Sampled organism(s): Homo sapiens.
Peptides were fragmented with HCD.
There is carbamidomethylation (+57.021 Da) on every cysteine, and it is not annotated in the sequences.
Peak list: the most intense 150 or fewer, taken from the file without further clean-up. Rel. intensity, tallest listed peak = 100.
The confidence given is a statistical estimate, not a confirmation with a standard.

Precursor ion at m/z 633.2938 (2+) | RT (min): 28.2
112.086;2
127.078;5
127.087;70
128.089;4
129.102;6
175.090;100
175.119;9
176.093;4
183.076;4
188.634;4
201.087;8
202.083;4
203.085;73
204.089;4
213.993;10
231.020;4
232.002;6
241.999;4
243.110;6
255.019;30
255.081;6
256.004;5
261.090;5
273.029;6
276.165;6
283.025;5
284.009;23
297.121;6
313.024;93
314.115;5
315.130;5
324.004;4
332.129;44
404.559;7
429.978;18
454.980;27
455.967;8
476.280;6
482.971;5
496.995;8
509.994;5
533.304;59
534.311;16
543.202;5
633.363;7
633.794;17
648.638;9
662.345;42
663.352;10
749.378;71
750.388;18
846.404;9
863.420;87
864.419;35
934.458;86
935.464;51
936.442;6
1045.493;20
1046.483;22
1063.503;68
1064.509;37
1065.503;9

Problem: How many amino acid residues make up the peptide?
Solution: A total of 12 residues.

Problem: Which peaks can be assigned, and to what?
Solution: 112.086 is imm(R-NH3), 175.090 is a2, 175.119 is y1, 176.093 is a2 isotope, 183.076 is internal EA-H2O, 201.087 is internal EA, 202.083 is internal NS, 203.085 is b2, 204.089 is b2 isotope, 261.090 is internal ME, 276.165 is y2, 297.121 is internal EAN-H2O, 314.115 is b3-H2O, 315.130 is internal EAN, 332.129 is b3, 476.280 is y4, 533.304 is y5, 534.311 is y5 isotope, 662.345 is y6, 663.352 is y6 isotope, 749.378 is y7, 863.420 is y8, 864.419 is y8 isotope, 934.458 is y9, 935.464 is y9 isotope, 1045.493 is y10-H2O, 1046.483 is y10-NH3, 1063.503 is y10, 1064.509 is y10 isotope

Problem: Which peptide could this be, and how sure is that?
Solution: AMEANSEGSLTR
Match confidence: 0.99
Not ruled out: none in contention

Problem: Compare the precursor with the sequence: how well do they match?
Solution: Expected m/z 633.2932; deviation +1.0 ppm.

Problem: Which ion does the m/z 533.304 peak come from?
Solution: Identity of m/z 533.304: y5 - the last 5 residues (GSLTR), charge 1+.